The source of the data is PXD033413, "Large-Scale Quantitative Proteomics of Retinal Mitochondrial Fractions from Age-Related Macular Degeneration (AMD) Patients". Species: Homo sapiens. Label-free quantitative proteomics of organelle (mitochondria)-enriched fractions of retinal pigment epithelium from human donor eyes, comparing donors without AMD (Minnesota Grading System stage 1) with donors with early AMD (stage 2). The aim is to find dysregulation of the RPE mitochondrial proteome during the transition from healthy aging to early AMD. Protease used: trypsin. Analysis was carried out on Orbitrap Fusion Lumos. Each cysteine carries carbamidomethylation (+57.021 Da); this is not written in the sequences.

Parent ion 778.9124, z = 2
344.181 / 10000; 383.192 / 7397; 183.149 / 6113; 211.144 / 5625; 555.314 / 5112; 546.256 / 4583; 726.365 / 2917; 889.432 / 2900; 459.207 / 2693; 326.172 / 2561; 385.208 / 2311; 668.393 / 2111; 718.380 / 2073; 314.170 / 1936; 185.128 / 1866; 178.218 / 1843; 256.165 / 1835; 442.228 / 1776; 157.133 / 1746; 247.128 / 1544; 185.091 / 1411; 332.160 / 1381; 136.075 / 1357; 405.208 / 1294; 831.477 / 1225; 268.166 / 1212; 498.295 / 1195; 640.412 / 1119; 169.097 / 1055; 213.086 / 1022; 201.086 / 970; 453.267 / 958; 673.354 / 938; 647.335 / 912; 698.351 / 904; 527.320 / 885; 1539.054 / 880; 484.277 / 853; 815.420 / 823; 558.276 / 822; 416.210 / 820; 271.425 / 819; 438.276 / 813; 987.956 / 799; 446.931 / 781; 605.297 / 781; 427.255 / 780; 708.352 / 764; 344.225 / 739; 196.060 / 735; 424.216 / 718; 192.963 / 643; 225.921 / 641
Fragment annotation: y2 +LD (247.128) | y3 +P (344.181) | y4 +D (459.207) | y5 +V (558.276) | y7 +PA (726.365) | y8 +Y (889.432) | b2 +AI (185.128) | b3 +A (256.165) | b4 +E (385.208) | b5 +L (498.295) | b6 +G (555.314) | b7 +I (668.393) | y3-H2O (326.172) | y7-H2O (708.352) | a2 (157.133) | a6 (527.320) | internal PA (169.097) | internal PL-CO (183.149) | internal DP-CO (185.091) | internal AE (201.086) | internal PL (211.144) | internal DP (213.086) | internal PAV (268.166) | internal IAE (314.170) | internal YPA (332.160) | internal PAVD (383.192) | internal IAEL (427.255) | Y immonium (136.075)
Putative peptide: AIAELGIYPAVDPLD
ID confidence: 99%
Also possible: nothing close
Formula: C72H113N15O23
Precursor mass error: -2.0 ppm
Matched intensity: 72%
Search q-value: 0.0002
Protein: ATP synthase F(1) complex subunit beta, mitochondrial (ATP5F1B, P06576)
Residues: 388-402
Observed mass: 1555.810 Da
Specificity: one end was not made by the enzyme